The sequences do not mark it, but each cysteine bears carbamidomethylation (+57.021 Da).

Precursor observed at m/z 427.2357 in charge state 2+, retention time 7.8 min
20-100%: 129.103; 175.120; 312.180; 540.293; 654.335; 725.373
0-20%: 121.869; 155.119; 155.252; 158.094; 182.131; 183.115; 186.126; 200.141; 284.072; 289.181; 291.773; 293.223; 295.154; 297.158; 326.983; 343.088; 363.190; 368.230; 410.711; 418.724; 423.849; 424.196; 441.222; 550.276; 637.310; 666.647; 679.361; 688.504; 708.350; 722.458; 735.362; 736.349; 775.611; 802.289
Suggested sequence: KANVEHR
Reliability: very high, 99%
Molecular formula: C35H60N14O11 | Matched intensity: 69% | Backbone bonds with an ion: 6 of 6 | Protein: Ankyrin repeat domain-containing protein 17 isoform X1 (LOC113496677, A0A7E5VUF2)
Assignments:
y1 175.120
y2 312.180
y3 441.222
y4 540.293
y5 654.335
y6 725.373
y6^2+ 363.190
b2 200.141
b6 679.361
y1-17 158.094
y2-17 295.154
y3-17 424.196
y5-17 637.310
y6-17 708.350
b2-18 182.131
b2-17 183.115
b3-17 297.158
parent-17^2+ 418.724

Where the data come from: The sample was sourced from Trichoplusia ni. The sample: strain: High Five cells; material: purified recombinant human UBR4/KCMF1/CALM1 complex with copurified insect proteins; extract: HisTrap affinity and size-exclusion purification. The proteins were cleaved with trypsin. How were the spectra acquired? On Orbitrap Exploris 480, using HCD.